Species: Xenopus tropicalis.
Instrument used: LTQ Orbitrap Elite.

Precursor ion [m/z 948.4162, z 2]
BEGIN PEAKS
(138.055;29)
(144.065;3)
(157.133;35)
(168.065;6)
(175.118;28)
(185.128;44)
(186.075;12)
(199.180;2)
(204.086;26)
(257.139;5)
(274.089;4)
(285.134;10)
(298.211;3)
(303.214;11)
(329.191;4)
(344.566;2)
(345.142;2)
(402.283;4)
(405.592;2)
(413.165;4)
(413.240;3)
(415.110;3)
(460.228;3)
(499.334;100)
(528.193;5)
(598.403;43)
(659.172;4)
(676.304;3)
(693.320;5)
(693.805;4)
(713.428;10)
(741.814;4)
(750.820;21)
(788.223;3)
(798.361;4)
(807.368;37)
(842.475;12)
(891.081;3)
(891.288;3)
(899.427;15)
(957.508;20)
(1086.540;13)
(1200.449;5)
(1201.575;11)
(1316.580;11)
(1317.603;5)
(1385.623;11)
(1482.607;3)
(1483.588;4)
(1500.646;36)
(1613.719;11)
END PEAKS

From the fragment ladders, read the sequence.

Neutral precursor mass: 1894.818 Da, from m/z 948.4162 at charge 2+.

y-ion ladder, read starting at the C-terminus, from H2O plus a proton (19.018):
y1 175.118: +156.100 = R
y2 303.214: +128.096 = K
y3 402.283: +99.069 = V
y4 499.334: +97.051 = P
y5 598.403: +99.069 = V
y6 713.428: +115.025 = D
y7 842.475: +129.047 = E
y8 957.508: +115.033 = D
y9 1086.540: +129.032 = E
y10 1201.575: +115.035 = D
y(n) 1483.588: +282.013 = an unassigned stretch
The gap from the last y ion to the whole peptide (MH+) is 412.24, which corresponds to an unassigned stretch

b series (read from the N-terminus; start 1.007, a proton):
b2 185.128: +184.121 = a gap (could be A + L/I, in either order)
b3 298.211: +113.083 = L/I
b4 413.240: +115.029 = D

These singly charged ions give only part of the sequence: [184.121 Da]LD[282.013 Da]DEDEDVPVKR. Any L could be I.

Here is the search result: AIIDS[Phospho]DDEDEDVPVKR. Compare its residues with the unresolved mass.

184.121: AI, 184.121 by calculation
282.013: S[Phospho]D, 282.025 by calculation
The whole peptide comes to 1894.820 Da, against 1894.818 measured.

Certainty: 99%
Explained peaks:
157.133: a2
175.118: y1
185.128: b2
298.211: b3
303.214: y2
402.283: y3
413.240: b4
499.334: y4
598.403: y5
693.320: y12-H3PO4(2+)
713.428: y6
750.820: y13-H3PO4(2+)
807.368: y14-H3PO4(2+)
842.475: y7
899.427: prec-H3PO4(2+)
957.508: y8
1086.540: y9
1200.449: b11-H3PO4
1201.575: y10
1316.580: y11
1317.603: y11+i
1385.623: y12-H3PO4
1483.588: y12
1500.646: y13-H3PO4
1613.719: y14-H3PO4